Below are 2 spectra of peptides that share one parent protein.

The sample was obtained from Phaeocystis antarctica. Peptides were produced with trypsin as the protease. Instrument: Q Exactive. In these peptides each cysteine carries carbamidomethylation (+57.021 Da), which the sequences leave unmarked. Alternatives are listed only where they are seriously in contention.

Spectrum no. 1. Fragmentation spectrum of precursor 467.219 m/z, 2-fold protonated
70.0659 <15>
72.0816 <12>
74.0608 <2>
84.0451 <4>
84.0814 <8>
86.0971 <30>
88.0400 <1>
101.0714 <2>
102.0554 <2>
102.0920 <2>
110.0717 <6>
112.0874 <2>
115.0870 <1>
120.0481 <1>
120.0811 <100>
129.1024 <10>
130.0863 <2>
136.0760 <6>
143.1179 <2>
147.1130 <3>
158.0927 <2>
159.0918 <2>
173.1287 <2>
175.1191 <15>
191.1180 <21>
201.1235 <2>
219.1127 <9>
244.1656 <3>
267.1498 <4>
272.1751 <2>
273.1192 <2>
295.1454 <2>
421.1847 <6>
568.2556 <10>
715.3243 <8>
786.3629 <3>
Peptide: FAFFMDR (0.99)
Identified fragments:
- 175.12: y1
- 421.18: y3
- 568.26: y4
- 715.32: y5
- 786.36: y6
- 219.11: b2
- 158.09: y1-NH3
- 273.12: y2-NH3
- 191.12: a2
- 267.15: int(FF-CO)
- 295.15: int(FF)
- 88.04: imm(D)
- 112.09: imm(R-NH3)
- 120.08: imm(F)

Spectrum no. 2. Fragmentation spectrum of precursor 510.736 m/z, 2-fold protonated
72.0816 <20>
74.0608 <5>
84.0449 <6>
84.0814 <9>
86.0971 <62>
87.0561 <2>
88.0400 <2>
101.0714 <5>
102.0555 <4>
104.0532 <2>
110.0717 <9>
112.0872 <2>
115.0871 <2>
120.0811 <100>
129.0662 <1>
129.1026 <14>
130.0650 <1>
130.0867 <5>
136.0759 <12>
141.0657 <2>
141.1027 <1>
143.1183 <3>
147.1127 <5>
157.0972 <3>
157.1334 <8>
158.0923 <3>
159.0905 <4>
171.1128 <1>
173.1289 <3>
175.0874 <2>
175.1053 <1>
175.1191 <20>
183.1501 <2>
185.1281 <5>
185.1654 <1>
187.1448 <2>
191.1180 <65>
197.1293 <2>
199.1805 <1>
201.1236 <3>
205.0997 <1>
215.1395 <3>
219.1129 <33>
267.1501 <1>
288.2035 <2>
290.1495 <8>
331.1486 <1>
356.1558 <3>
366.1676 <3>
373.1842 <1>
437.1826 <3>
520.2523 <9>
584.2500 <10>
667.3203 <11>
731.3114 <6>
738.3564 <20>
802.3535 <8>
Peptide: AFAFFM(ox)DR (0.99)
Identified fragments:
- 175.12: y1
- 437.18: y3
- 584.25: y4
- 366.17: y5²⁺
- 802.35: y6
- 219.11: b2
- 290.15: b3
- 731.31: b6
- 158.09: y1-NH3
- 373.18: y3-CH4SO
- 520.25: y4-CH4SO
- 667.32: y5-CH4SO
- 738.36: y6-CH4SO
- 191.12: a2
- 88.04: imm(D)
- 104.05: imm(M)
- 112.09: imm(R-NH3)
- 120.08: imm(F)

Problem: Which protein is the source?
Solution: Tr-type G domain-containing protein (PANT1444_LOCUS10410, A0A7S0ELL7).

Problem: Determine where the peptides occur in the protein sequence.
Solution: AFAFFMDR (56-63), FAFFMDR (57-63).

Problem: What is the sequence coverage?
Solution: Sequence coverage is 2% (8 of 479 residues).